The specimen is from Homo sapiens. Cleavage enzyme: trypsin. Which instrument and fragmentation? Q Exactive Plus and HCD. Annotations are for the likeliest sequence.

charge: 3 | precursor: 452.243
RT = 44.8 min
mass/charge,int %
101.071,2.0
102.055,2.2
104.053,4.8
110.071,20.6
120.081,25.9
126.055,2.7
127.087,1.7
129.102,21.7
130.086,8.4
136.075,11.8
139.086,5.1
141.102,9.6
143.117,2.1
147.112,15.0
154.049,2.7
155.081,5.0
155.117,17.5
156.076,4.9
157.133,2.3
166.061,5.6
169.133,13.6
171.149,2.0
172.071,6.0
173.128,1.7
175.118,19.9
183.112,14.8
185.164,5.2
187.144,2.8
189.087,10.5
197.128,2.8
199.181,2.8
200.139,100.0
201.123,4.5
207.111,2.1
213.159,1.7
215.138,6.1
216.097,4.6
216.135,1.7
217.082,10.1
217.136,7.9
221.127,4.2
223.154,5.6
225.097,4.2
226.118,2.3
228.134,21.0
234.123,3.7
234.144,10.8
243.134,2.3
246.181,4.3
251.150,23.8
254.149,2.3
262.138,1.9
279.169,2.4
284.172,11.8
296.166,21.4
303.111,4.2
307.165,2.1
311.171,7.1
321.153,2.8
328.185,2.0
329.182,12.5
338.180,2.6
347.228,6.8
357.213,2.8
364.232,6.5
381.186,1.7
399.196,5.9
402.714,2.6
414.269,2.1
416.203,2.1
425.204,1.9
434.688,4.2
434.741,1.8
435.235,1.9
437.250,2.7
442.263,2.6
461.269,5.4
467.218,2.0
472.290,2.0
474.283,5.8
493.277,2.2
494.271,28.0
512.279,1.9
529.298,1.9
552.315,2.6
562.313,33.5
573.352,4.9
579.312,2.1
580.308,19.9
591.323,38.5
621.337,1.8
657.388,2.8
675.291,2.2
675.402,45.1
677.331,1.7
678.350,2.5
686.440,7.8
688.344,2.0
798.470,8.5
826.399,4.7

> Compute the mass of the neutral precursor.
Applying (m/z − 1.00728) × 3 yields 1353.707 Da.

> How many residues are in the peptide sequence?
12 residues in total.

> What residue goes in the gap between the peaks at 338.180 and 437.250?
The gap equals 99.070 and corresponds to valine (V), which has a residue mass of 99.068.

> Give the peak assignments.
175.118 [y1+], 338.180 [y2+], 437.250 [y3+], 494.271 [y4+], 591.323 [y5+], 296.166 [y5++], 678.350 [y6+], 251.150 [b2+], 364.232 [b3+], 493.277 [b4+], 580.308 [b5+], 321.153 [y2-NH3+], 223.154 [a2+], 552.315 [a5+], 254.149 [int. PGV], 102.055 [Imm-E], 110.071 [Imm-H], 136.075 [Imm-Y]

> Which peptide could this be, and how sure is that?
LHLESPSPGVYR [0.99]
Apparently also in the isolation window: NIITNLSK [z=2] - 147.112 [y1+], 228.134 [b2+], 234.144 [y2+], 347.228 [y3+], 442.263 [b4+], 461.269 [y4+], 675.402 [y6+]